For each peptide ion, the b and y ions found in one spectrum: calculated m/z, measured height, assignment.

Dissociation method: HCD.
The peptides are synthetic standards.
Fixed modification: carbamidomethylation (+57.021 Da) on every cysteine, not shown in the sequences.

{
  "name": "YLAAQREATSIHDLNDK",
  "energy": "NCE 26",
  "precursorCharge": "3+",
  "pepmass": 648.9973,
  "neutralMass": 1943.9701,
  "peak_mz": [277.155,371.180,489.267,557.280,604.294,671.349,741.353,799.400,834.919,891.461,899.940],
  "RelativeIntensity": [200,80,80,80,80,40,120,160,1000,120,120],
  "ion": ["b2","y6^2","y4","y10^2","y5","b12^2","y6","y14^2","y15^2","y16^2","b16^2"]
}

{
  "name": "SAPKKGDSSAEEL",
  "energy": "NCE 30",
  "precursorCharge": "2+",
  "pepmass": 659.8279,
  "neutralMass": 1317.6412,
  "peak_mz": [132.102,159.076,256.129,261.145,386.203,390.187,465.238,529.759,580.793,594.281,616.312,684.367,771.400,858.432,929.469,935.432,1058.511,1063.527,1160.579,1187.554],
  "RelativeIntensity": [120,290,40,130,140,50,40,310,1000,790,80,70,170,50,190,50,300,50,180,80],
  "ion": ["y1","b2","b3","y2","b8^2","y3","b10^2","b11^2","y11^2","b12^2","y12^2","b7","b8","b9","b10","y9","b11","y10","y11","b12"]
}

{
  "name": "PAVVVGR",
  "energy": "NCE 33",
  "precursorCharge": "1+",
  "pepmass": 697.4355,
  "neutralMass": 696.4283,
  "peak_mz": [169.097,175.119,232.140,268.166,331.209,367.234,466.302,529.346],
  "RelativeIntensity": [290,680,130,1000,150,830,290,70],
  "ion": ["b2","y1","y2","b3","y3","b4","b5","y5"]
}

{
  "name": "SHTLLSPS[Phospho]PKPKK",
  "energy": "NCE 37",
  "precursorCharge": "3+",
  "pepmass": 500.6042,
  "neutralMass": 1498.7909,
  "peak_mz": [147.113,225.098,275.208,299.208,326.146,372.261,439.230,500.355,552.314,597.408,638.357,639.346],
  "RelativeIntensity": [450,1000,220,60,240,350,170,60,150,180,240,120],
  "ion": ["y1","b2","y2","y5^2","b3","y3","b4","y4","b5","y5","y11^2","b6"]
}

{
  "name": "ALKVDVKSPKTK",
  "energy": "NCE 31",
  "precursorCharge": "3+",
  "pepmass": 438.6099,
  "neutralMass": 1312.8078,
  "peak_mz": [147.113,185.128,237.158,248.160,264.163,280.674,313.223,344.721,376.255,394.255,421.261,451.769,473.308,501.303,527.319,533.835,560.340,565.351,584.358,621.893,626.387,688.435,787.504,902.531,1001.599],
  "RelativeIntensity": [420,180,80,240,20,120,60,230,130,790,90,110,430,360,810,50,1000,940,40,80,140,190,60,130,60],
  "ion": ["y1","b2","y4^2","y2","b5^2","y5^2","b3","y6^2","y3","y7^2","b8^2","y8^2","y4","y9^2","b5","b10^2","y5","y10^2","b11^2","y11^2","b6","y6","y7","y8","y9"]
}

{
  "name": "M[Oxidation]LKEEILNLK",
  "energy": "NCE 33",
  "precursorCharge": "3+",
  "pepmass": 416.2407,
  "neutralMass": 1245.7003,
  "peak_mz": [147.113,195.114,244.166,260.197,261.127,300.708,374.240,389.222,437.241,487.324,493.798,518.264,550.340,600.408,647.307,729.451,760.391,858.493],
  "RelativeIntensity": [540,30,150,390,90,20,500,80,40,1000,70,100,20,160,260,50,40,70],
  "ion": ["y1","b3^2","y4^2","y2","b2","y5^2","y3","b3","b7^2","y4","y8^2","b4","y9^2","y5","b5","y6","b6","y7"]
}

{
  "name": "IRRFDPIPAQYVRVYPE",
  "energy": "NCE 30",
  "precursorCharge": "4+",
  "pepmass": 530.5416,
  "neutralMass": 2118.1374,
  "peak_mz": [148.060,245.113,332.531,344.698,393.224,408.177,449.767,498.293,533.811,538.307,571.330,597.841,625.684,663.346,679.372,688.389,762.414,925.478],
  "RelativeIntensity": [20,530,10,1000,20,20,280,10,210,150,230,150,720,40,30,30,60,80],
  "ion": ["y1","y2","b8^3","b5^2","b6^2","y3","b7^2","b8^2","b9^2","b13^3","b14^3","b10^2","b15^3","y5","b11^2","b5","y6","y7"]
}

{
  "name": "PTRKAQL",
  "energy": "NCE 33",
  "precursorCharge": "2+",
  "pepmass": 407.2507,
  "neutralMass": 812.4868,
  "peak_mz": [132.102,199.108,260.160,277.674,331.198,341.703,355.209,358.724,459.293,483.304,554.341,615.394,682.399,716.441],
  "RelativeIntensity": [238,100,112,275,25,425,238,62,62,325,513,250,438,1000],
  "ion": ["y1","b2","y2","b5^2","y3","b6^2","b3","y6^2","y4","b4","b5","y5","b6","y6"]
}

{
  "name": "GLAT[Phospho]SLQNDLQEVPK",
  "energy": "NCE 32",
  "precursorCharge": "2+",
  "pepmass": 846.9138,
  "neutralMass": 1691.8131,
  "peak_mz": [147.113,171.113,242.150,244.166,343.234,472.277,600.335,828.446,942.489,1070.548,1183.632,1270.664],
  "RelativeIntensity": [90,160,80,1000,130,90,100,120,330,350,150,130],
  "ion": ["y1","b2","b3","y2","y3","y4","y5","y7","y8","y9","y10","y11"]
}

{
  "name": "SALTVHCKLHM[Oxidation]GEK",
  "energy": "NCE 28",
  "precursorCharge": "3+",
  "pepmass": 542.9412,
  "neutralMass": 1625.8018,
  "peak_mz": [147.113,159.076,272.160,365.681,373.208,449.234,480.212,509.744,578.273,617.271,627.808,647.823,678.332,730.355,734.874,740.855,770.392,1018.481],
  "RelativeIntensity": [87,304,109,43,43,22,22,43,304,65,239,22,783,43,1000,65,109,43],
  "ion": ["y1","b2","b3","y6^2","b4","b8^2","y4","y8^2","y9^2","y5","y10^2","b11^2","y11^2","y6","y12^2","b13^2","y13^2","y8"]
}

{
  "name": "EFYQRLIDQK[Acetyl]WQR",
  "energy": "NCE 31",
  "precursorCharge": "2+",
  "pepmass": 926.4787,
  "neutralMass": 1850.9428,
  "peak_mz": [175.119,303.178,724.341,787.421,788.423,861.957,902.448,950.509,1015.532,1065.536,1128.616,1363.700,1549.780,1677.838],
  "RelativeIntensity": [160,40,50,1000,50,310,120,110,150,830,120,70,50,40],
  "ion": ["y1","y2","b5","y5","y11^2","y12^2","y6","b7","y7","b8","y8","b10","b11","b12"]
}

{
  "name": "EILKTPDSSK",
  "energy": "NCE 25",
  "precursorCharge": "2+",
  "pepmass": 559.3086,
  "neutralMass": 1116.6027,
  "peak_mz": [147.113,234.145,243.134,321.177,356.218,381.703,438.245,484.313,494.787,533.257,585.361,634.304,762.399,797.440,875.483,884.472,971.504],
  "RelativeIntensity": [190,100,690,660,180,80,660,90,180,520,170,1000,670,310,850,40,100],
  "ion": ["y1","y2","b2","y3","b3","y7^2","y8^2","b4","y9^2","y5","b5","y6","y7","b7","y8","b8","b9"]
}

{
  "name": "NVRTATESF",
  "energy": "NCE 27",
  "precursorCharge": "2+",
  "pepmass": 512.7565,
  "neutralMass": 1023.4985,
  "peak_mz": [166.086,214.119,253.118,322.180,370.220,382.161,386.701,430.217,471.267,483.209,542.305,643.352,772.395,811.394,859.427],
  "RelativeIntensity": [600,50,670,20,50,20,50,80,20,20,140,220,1000,160,610],
  "ion": ["y1","b2","y2","b6^2","b3","y3","b7^2","b8^2","b4","y4","b5","b6","b7","y7","b8"]
}

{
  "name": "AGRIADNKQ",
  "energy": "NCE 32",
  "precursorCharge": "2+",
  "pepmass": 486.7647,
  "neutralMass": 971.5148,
  "peak_mz": [129.066,147.076,275.171,285.167,389.214,398.251,422.735,469.288,584.315,698.358,826.453],
  "RelativeIntensity": [80,1000,130,180,120,90,130,160,960,630,660],
  "ion": ["b2","y1","y2","b3","y3","b4","y7^2","b5","b6","b7","b8"]
}